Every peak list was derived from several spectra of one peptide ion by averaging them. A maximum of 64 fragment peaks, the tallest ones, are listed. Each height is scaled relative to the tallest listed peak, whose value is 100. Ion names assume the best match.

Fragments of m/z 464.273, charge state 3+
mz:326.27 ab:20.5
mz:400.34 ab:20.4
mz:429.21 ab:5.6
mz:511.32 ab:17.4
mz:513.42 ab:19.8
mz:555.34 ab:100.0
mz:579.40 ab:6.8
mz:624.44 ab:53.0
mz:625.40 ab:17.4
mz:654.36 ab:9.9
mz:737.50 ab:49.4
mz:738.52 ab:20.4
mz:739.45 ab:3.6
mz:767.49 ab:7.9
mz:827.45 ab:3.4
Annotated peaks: y5 at 555.34, y6 at 654.36, y7 at 767.49, b5 at 511.32, b6 at 624.44, b7 at 737.50, y3-NH3 at 326.27, b6 isotope at 625.40, b7 isotope at 738.52
Peptide candidates:
1. GKIDPILVPDPAR (prob. 0.90)
PTMs: none
Chemical formula: C63H107N17O18
Theoretical neutral mass: 1389.7980 Da
Cleavages seen: 4 of 12
Species: Escherichia coli
Order taken from the database: G1-P5, P9-R13

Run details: organism=Escherichia coli. Dissociation method: HCD. Fragments were measured at unit resolution, so match them within 0.5 m/z.